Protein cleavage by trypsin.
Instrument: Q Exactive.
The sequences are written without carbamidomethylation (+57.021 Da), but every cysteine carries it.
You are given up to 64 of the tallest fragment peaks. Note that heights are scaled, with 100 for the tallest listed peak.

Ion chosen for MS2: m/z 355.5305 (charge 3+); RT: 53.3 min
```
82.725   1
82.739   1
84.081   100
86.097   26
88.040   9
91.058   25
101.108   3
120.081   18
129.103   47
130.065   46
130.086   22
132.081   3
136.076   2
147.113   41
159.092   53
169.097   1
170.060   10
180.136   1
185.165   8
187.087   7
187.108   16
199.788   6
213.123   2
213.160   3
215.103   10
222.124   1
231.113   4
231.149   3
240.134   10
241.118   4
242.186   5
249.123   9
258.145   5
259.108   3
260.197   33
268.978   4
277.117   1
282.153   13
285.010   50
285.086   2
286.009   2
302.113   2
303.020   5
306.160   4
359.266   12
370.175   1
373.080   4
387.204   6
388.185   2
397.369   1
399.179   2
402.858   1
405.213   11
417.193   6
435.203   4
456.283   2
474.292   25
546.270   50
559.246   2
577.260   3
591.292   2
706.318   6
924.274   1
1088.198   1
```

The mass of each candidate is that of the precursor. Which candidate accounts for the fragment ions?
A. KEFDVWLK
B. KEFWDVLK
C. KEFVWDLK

Answer B: KEFWDVLK. Matching b and y ions: 4 for A, 9 for B and 4 for C.

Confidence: 0.99
Peak labels:
| m/z | ion |
|---|---|
| 84.081 | K-17 immonium |
| 86.097 | L/I immonium |
| 88.040 | D immonium |
| 101.108 | a1 |
| 120.081 | F immonium |
| 129.103 | y1-18 |
| 130.086 | y1-17 |
| 147.113 | y1 |
| 159.092 | W immonium |
| 180.136 | y3^2+ |
| 240.134 | b2-18 |
| 241.118 | b2-17 |
| 242.186 | y2-18 |
| 258.145 | b2 |
| 260.197 | y2 |
| 359.266 | y3 |
| 387.204 | b3-18 |
| 388.185 | b3-17 |
| 405.213 | b3 |
| 456.283 | y4-18 |
| 474.292 | y4 |
| 591.292 | b4 |
| 706.318 | b5 |